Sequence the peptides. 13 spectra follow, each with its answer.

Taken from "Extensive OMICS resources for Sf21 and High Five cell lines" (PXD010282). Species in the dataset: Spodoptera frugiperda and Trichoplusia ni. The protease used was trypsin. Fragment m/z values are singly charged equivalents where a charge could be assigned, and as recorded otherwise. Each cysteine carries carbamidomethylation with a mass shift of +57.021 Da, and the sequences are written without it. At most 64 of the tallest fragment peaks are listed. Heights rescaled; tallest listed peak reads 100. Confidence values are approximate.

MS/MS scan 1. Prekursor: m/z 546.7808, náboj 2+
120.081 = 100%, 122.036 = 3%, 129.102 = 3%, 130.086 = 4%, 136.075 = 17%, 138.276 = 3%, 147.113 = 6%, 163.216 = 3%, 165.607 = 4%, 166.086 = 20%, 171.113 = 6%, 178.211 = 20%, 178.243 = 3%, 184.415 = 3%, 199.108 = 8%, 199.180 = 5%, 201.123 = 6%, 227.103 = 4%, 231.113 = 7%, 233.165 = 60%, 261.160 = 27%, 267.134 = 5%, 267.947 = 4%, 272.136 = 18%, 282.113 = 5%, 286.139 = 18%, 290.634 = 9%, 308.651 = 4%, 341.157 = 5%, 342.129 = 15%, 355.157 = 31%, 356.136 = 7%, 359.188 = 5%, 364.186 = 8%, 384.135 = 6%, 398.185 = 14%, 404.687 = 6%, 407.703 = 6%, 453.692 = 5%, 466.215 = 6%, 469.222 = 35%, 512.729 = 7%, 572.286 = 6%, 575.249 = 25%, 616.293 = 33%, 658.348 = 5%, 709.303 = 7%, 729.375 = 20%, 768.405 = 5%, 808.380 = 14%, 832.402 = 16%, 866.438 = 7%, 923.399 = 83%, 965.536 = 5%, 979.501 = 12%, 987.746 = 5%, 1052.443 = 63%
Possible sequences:
  IFIM(+15.99)HAPTF, probability 99%
Mods: oxidation on M4 | Mass error: -0.3 ppm | Cleavages seen: 5 of 8 | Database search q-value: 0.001
Fragment assignments: immonium F = 120.081, a2 = 233.165, internal IM(+15.99)HA = 469.222, b2 = 261.160, y1 = 166.086, b6 = 729.375, y7 = 832.402, internal IM(+15.99)H = 398.185, y3 = 364.186, internal M(+15.99)HA = 356.136, y5 = 572.286, y7-H2O 2+ = 407.703, y7-CH4SO = 768.405, y2 = 267.134

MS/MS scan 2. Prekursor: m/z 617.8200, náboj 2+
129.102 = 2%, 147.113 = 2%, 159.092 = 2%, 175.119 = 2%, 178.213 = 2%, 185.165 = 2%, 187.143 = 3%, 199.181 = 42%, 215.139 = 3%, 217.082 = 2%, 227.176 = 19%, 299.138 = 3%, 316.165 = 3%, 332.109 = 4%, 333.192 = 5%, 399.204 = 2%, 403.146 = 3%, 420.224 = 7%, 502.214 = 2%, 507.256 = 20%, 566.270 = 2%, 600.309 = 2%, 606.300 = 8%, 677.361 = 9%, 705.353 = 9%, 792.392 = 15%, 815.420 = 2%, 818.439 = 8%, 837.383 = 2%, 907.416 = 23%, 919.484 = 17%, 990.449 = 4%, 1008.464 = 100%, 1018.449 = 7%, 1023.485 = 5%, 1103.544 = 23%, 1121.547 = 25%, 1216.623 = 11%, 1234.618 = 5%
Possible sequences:
  ILTDDAVSSWK, probability 99%
Mods: none | Mass error: +1.1 ppm | Cleavages seen: 9 of 10 | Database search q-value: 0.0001
Fragment assignments: y9 = 1008.464, a2 = 199.181, y10 = 1121.547, y10-H2O = 1103.544, y8 = 907.416, y4 = 507.256, b2 = 227.176, y7 = 792.392, y6 = 677.361, y3 = 420.224, y2 = 333.192, y9-H2O = 990.449, internal TDD = 332.109, y2-NH3 = 316.165, internal LT = 215.139, internal TDDA = 403.146, internal LT-CO = 187.143, y1 = 147.113, y1-H2O = 129.102, immonium W = 159.092, internal TD = 217.082, b8 = 815.420

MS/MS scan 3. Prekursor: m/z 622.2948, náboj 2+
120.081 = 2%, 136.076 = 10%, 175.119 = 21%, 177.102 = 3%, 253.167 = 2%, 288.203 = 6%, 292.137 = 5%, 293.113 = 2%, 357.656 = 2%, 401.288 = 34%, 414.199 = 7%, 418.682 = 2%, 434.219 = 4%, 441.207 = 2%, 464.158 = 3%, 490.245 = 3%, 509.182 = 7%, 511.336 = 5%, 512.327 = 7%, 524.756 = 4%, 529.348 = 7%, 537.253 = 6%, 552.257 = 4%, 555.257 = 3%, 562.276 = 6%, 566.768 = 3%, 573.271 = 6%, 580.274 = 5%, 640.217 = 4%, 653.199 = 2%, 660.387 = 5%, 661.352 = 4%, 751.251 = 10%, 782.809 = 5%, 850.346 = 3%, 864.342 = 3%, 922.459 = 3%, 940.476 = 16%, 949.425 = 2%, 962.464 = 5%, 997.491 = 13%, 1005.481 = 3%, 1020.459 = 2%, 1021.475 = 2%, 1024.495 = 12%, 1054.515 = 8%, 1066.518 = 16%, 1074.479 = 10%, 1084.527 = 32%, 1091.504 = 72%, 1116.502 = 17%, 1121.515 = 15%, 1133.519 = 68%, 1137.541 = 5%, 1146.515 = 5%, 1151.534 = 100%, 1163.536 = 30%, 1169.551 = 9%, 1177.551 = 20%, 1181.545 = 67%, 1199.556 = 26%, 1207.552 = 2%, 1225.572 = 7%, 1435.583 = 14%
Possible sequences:
  MSSDYMQLLR, probability 90%
Mods: none | Mass error: +1.1 ppm | Cleavages seen: 5 of 9 | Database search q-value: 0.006 | Source protein: Uncharacterized protein LOC118265073 (LOC118265073, A0A9R0CYG5) | Protein's organism: Spodoptera frugiperda
Fragment assignments: y3 = 401.288, y1 = 175.119, immonium Y = 136.076, y4 = 529.348, y2 = 288.203, y4-H2O = 511.336, y5 = 660.387

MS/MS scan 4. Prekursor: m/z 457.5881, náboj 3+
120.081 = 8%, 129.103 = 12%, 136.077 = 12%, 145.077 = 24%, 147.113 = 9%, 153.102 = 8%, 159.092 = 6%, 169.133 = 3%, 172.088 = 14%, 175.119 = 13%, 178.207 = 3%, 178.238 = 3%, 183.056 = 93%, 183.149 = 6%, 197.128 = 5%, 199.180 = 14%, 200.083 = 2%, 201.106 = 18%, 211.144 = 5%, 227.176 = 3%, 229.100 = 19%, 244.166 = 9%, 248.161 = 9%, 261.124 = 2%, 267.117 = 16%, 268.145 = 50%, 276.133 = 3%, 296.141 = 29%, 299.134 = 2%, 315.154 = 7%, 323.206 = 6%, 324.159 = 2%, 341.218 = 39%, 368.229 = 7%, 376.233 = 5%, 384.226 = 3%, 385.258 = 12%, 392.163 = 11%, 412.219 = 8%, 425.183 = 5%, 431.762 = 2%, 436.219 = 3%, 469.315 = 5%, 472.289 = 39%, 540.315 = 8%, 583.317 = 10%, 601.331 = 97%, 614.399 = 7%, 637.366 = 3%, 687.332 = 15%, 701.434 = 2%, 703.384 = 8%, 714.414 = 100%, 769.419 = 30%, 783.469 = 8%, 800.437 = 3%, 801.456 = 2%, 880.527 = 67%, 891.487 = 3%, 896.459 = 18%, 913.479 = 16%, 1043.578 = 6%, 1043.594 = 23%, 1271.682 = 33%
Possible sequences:
  VPMYPSNLKPPK, probability 99%
Mods: none | Mass error: -0.2 ppm | Cleavages seen: 9 of 11 | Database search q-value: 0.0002 | Source protein: Large ribosomal subunit protein uL16m (LOC113504650, A0A7E5WRD9) | Protein's organism: Trichoplusia ni
Fragment assignments: y8 = 880.527, y3 = 341.218, y11 = 1271.682, y9 = 1043.594, immonium Y = 136.077, y1-H2O = 129.103, internal PMY = 392.163, y2 = 244.166, y1 = 147.113, y7 = 783.469, internal PSNLK = 540.315, internal PSNL = 412.219, y3-H2O = 323.206, y4 = 469.315, b2 = 197.128, a2 = 169.133, internal PSNLKP = 637.366, internal PSN = 299.134, y8-H2O 2+ = 431.762

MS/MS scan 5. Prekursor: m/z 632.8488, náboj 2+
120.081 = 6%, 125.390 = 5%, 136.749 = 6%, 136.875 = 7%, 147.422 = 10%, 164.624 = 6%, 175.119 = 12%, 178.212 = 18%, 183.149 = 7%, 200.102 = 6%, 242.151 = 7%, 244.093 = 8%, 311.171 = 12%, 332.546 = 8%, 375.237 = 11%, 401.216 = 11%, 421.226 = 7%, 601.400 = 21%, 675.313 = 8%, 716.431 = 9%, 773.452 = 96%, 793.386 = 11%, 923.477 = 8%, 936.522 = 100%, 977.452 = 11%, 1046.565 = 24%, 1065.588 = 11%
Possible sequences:
  LSQYGDIISLR, probability 99%
Mods: none | Mass error: +0.6 ppm | Cleavages seen: 6 of 10 | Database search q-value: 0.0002
Fragment assignments: y8 = 936.522, y7 = 773.452, y9-H2O = 1046.565, y5 = 601.400, y1 = 175.119, b3-H2O = 311.171, y3 = 375.237, y6 = 716.431

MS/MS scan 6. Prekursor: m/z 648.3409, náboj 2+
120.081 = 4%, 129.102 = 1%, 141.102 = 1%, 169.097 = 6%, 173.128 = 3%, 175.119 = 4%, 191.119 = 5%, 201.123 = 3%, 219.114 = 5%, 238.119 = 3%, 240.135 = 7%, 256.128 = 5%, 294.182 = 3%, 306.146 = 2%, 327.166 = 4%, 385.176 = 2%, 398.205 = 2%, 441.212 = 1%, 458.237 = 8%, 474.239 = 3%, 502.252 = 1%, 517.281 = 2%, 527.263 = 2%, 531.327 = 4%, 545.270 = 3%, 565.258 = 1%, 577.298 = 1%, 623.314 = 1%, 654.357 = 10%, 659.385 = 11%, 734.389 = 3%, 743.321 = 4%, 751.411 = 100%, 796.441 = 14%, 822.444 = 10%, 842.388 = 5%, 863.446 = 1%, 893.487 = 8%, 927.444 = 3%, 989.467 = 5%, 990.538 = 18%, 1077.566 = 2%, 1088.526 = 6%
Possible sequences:
  AFSPAAPPVPADR, probability 99%
Mods: none | Mass error: +0.2 ppm | Cleavages seen: 8 of 12 | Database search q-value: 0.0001 | Source protein: Coiled-coil domain-containing protein AGAP005037 isoform X1 (LOC113504335, A0A7E5WNY7) | Protein's organism: Trichoplusia ni
Fragment assignments: y7 = 751.411, y10 = 990.538, y6 = 654.357, y8 = 822.444, y4 = 458.237, y9 = 893.487, internal PAA = 240.135, internal PA = 169.097, b2 = 219.114, internal SPA = 256.128, a2 = 191.119, immonium F = 120.081, y1 = 175.119, internal SPAA = 327.166, b6 = 545.270, internal PPV = 294.182, internal SPA-H2O = 238.119, y7-NH3 = 734.389, b5 = 474.239, y11 = 1077.566, b6-H2O = 527.263, b3 = 306.146, a6 = 517.281, internal PPVPAD = 577.298, internal PA-CO = 141.102, y4-NH3 = 441.212

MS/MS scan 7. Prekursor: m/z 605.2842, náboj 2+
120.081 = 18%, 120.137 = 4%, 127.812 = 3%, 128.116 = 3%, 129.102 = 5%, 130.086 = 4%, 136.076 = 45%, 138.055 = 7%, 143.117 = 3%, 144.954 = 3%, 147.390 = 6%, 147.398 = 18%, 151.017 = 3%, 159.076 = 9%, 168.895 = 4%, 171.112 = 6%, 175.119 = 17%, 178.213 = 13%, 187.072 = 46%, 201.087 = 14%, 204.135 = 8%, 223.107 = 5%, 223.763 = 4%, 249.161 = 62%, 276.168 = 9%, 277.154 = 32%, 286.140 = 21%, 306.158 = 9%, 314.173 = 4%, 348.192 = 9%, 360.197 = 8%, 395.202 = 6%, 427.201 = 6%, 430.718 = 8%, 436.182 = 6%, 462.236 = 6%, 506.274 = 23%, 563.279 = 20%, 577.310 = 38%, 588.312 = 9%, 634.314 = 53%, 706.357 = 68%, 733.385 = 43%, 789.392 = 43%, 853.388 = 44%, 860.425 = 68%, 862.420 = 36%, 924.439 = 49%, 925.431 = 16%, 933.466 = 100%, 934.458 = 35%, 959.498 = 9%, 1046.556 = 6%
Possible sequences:
  GEVAM(+15.99)EASIMR, probability 99%
Mods: oxidation on M5 | Mass error: +0.7 ppm | Cleavages seen: 8 of 10 | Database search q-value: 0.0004 | Source protein: Probable isoaspartyl peptidase/L-asparaginase GA20639 isoform X1 (LOC113491893, A0A7E5V9E1) | Protein's organism: Trichoplusia ni
Fragment assignments: y6 = 706.357, y8-CH4SO = 860.425, y8 = 924.439, b2 = 187.072, y7 = 853.388, y7-CH4SO = 789.392, y5 = 577.310, y4 = 506.274, b3 = 286.140, y1 = 175.119, y9-CH4SO = 959.498, a2 = 159.076, y2 = 306.158, y7 2+ = 427.201, y7-CH4SO 2+ = 395.202

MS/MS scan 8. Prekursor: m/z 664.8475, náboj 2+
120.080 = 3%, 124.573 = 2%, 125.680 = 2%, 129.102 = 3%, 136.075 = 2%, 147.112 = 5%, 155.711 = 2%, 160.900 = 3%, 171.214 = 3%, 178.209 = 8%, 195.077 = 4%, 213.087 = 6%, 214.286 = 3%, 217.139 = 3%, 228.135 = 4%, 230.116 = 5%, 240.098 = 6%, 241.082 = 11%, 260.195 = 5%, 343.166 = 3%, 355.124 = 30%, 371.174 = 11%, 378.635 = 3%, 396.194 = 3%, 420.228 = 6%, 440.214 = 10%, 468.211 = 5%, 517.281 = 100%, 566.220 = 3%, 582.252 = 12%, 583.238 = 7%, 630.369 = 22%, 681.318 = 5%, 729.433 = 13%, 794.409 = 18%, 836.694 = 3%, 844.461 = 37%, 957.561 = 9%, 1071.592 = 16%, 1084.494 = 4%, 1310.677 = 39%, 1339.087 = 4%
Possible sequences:
  QENLDVLPCLK, probability 99%
Mods: only the fixed ones | Mass error: -0.1 ppm | Cleavages seen: 9 of 10 | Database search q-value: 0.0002
Fragment assignments: y4 = 517.281, y7 = 844.461, b3-NH3 = 355.124, y5 = 630.369, b7-H2O = 794.409, y9 = 1071.592, y6 = 729.433, b5-H2O = 582.252, b2-NH3 = 241.082, internal LPC = 371.174, y8 = 957.561, b5-NH3 = 583.238, b2-H2O = 240.098, y3 = 420.228, a2 = 230.116, b4-NH3 = 468.211, y2 = 260.195, b6-H2O = 681.318, y1 = 147.112, internal NL = 228.135, y1-H2O = 129.102

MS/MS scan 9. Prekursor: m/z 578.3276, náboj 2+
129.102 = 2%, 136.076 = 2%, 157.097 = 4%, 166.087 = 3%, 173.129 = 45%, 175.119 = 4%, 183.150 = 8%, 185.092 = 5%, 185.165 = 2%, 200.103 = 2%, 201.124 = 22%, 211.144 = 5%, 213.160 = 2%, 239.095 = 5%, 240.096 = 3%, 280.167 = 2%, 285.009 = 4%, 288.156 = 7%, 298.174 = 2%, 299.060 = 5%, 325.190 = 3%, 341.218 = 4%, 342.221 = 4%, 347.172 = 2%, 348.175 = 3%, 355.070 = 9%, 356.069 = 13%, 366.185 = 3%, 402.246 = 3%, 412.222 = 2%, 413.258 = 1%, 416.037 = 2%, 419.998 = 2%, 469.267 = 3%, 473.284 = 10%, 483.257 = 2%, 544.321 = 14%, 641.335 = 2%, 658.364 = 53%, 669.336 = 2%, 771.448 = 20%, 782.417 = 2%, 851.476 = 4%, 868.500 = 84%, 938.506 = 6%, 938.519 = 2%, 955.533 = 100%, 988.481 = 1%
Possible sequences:
  TVSPINAANLR, probability 99%
Mods: none | Mass error: -0.1 ppm | Cleavages seen: 8 of 10 | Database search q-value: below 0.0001 | Source protein: Uncharacterized protein LOC113492085 (LOC113492085, A0A7E5VA75) | Protein's organism: Trichoplusia ni
Fragment assignments: y9 = 955.533, y8 = 868.500, y6 = 658.364, a2 = 173.129, b2 = 201.124, y7 = 771.448, y5 = 544.321, y4 = 473.284, internal PI-CO = 183.150, b3 = 288.156, y9-NH3 = 938.506, internal PI = 211.144, internal SP = 185.092, internal SP-CO = 157.097, y8-NH3 = 851.476, y1 = 175.119, y9-H2O 2+ = 469.267, y3 = 402.246, internal SPI = 298.174, y6-NH3 = 641.335, internal SPI-H2O = 280.167, internal SPIN = 412.222

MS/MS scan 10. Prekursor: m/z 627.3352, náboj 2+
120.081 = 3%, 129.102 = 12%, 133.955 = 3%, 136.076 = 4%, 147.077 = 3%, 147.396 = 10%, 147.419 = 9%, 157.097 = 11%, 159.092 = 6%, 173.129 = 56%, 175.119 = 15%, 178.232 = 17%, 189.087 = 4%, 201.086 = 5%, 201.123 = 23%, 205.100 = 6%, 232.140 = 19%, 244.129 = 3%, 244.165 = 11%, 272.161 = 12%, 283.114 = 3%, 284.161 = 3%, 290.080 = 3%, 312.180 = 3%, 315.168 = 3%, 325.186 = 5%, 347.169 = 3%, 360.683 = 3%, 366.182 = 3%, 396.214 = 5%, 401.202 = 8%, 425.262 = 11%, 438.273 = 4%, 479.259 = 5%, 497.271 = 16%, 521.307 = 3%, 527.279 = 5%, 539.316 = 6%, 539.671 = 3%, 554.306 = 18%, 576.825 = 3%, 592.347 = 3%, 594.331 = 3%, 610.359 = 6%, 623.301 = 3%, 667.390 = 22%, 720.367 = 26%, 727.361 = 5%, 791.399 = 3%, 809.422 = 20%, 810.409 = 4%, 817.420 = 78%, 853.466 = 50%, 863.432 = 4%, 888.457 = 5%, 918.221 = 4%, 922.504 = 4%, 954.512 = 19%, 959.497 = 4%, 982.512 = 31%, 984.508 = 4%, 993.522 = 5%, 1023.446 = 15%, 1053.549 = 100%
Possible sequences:
  TVAEWIELHR, probability 99%
Mods: none | Mass error: -0.5 ppm | Cleavages seen: 8 of 9 | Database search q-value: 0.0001 | Source protein: Sister chromatid cohesion protein PDS5 homolog B-B isoform X1 (LOC113494169, A0A7E5VIK8) | Protein's organism: Trichoplusia ni
Fragment assignments: y8 = 1053.549, a2 = 173.129, y6 = 853.466, y7 = 982.512, b2 = 201.123, y5 = 667.390, y4 = 554.306, y1 = 175.119, b3 = 272.161, y3 = 425.262, a3 = 244.165, b4 = 401.202, immonium W = 159.092, internal AE = 201.086, y8 2+ = 527.279, y2 = 312.180

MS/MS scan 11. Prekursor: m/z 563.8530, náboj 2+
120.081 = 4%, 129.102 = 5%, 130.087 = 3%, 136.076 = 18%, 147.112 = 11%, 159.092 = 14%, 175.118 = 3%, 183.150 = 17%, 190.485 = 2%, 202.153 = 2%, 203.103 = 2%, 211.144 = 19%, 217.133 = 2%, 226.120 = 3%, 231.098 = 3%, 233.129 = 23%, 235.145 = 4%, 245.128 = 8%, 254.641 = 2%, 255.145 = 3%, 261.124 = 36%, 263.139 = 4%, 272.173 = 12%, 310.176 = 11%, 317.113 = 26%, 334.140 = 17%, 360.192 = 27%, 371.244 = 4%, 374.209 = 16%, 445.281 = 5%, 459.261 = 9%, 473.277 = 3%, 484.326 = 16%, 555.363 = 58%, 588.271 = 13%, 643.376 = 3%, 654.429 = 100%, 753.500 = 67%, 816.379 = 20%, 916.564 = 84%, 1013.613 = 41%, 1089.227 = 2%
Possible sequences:
  LPYVVAIVPR, probability 99%
Mods: none | Mass error: +0.4 ppm | Cleavages seen: 9 of 9 | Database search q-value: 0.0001 | Source protein: Exportin-5 (LOC113501866, A0A7E5WEY1) | Protein's organism: Trichoplusia ni
Fragment assignments: y6 = 654.429, y8 = 916.564, y7 = 753.500, y5 = 555.363, y9 = 1013.613, internal PY = 261.124, internal PYV = 360.192, internal PY-CO = 233.129, b2 = 211.144, immonium Y = 136.076, a2 = 183.150, b3 = 374.209, y4 = 484.326, y2 = 272.173, internal PYVV = 459.261, a4 = 445.281, internal YV = 263.139, internal YV-CO = 235.145, y3 = 371.244, b6 = 643.376, y2-NH3 = 255.145, b4 = 473.277, y1 = 175.118

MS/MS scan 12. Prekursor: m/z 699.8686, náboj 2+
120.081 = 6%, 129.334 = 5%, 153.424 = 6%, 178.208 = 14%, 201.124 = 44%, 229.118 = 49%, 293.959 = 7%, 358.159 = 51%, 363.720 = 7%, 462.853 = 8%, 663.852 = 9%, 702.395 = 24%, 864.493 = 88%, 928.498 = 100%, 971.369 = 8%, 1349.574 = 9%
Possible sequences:
  DIEIPEPIGM(+15.99)LR, probability 90%
Mods: oxidation on M10 | Mass error: +0.1 ppm | Cleavages seen: 4 of 11 | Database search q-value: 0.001 | Source protein: Protein anon-37Cs-like isoform X1 (LOC113508941, A0A7E5X3Y2) | Protein's organism: Trichoplusia ni
Fragment assignments: y8 = 928.498, y8-CH4SO = 864.493, b3 = 358.159, b2 = 229.118, a2 = 201.124, y6 = 702.395

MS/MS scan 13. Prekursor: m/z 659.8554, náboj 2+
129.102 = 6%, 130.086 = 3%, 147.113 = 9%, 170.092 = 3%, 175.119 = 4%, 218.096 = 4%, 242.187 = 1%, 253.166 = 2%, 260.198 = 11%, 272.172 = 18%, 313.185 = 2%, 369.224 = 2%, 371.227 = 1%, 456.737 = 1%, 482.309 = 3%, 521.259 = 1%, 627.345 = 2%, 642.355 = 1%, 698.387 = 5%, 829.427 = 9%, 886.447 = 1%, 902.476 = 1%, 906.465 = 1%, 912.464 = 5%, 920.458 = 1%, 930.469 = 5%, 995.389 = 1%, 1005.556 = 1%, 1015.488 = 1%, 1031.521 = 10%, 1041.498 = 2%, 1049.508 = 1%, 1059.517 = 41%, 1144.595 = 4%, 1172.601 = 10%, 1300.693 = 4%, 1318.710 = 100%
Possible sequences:
  IREVEAMTELK, probability 99%
Mods: none | Mass error: +0.0 ppm | Cleavages seen: 7 of 10 | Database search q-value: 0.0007 | Source protein: Ecotropic viral integration site 5 ortholog isoform X1 (LOC113495583, A0A7E5VPF0) | Protein's organism: Trichoplusia ni
Fragment assignments: precursor = 1318.710, b9 = 1059.517, y2 = 260.198, y9-H2O = 1031.521, b10 = 1172.601, y1 = 147.113, b7 = 829.427, y1-H2O = 129.102, b8-H2O = 912.464, b6 = 698.387, b8 = 930.469, y1-NH3 = 130.086, b5 = 627.345, b2-NH3 = 253.166, b9-H2O = 1041.498, y8-H2O = 902.476, b8-H2O 2+ = 456.737, b9-H2O 2+ = 521.259, y2-H2O = 242.187, y3-H2O = 371.227, y9 = 1049.508